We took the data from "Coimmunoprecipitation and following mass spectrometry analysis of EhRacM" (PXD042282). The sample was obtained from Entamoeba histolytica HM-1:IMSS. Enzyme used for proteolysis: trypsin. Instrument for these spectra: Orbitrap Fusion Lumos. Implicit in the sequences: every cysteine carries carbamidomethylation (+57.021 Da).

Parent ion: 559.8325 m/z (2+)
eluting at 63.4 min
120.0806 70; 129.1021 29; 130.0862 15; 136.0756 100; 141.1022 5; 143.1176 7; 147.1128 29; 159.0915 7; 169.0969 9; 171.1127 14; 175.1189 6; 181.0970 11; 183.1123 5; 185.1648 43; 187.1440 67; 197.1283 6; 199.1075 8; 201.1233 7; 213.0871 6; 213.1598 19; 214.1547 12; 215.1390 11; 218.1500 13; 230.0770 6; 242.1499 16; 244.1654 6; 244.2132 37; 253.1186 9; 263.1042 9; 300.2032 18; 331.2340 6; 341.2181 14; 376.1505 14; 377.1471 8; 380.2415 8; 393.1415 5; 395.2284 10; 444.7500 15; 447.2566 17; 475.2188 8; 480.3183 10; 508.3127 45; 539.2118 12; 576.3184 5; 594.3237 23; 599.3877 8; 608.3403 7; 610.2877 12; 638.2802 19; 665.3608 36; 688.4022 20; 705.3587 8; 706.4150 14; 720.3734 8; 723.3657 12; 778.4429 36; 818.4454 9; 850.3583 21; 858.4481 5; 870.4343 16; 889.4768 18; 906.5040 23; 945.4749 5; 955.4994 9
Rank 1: VLQLAFGSGVK - 99%
Mods: none
Mass error: +0.8 ppm
Matched intensity: 40%
Bonds covered: 6 of 10
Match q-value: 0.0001
Species: Entamoeba histolytica
Order not shown by the fragments: V1-L2, G7-V10
Assignments:
- 147.11: y1+
- 447.26: y5+
- 594.32: y6+
- 665.36: y7+
- 778.44: y8+
- 906.50: y9+
- 213.16: b2+
- 341.22: b3+
- 129.10: y1-H2O+
- 130.09: y1-NH3+
- 576.32: y6-H2O+
- 889.48: y9-NH3+
- 444.75: y9-H2O++
- 508.31: b5-NH3+
- 185.16: a2+
- 120.08: imm. F